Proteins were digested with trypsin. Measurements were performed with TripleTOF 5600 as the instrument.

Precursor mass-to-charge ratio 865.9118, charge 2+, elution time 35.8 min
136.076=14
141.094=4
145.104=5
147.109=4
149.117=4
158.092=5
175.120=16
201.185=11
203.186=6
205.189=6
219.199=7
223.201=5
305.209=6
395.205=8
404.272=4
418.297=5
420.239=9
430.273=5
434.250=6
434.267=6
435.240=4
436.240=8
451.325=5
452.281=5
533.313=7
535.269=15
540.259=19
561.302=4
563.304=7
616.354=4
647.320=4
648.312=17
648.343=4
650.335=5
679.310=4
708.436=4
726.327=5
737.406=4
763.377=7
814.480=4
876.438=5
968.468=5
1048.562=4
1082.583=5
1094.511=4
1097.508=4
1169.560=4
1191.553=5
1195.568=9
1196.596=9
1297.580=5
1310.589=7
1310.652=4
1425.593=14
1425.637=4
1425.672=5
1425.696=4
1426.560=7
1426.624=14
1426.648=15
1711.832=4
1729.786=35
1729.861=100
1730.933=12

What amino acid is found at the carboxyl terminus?
Residue: arginine (R).

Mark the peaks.
175.120,y1 +R
540.259,y4 +SMF
726.327,y6 +AD
968.468,y8 +LE
1097.508,y9 +E
1297.580,y11 +EA
434.250,b1 +(+304.21)-E
563.304,b2 +E
763.377,b4 +AE
1191.553,b8
158.092,y1-17

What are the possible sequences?
(+304.21)-EEAELEADSMFR
Certainty: 99%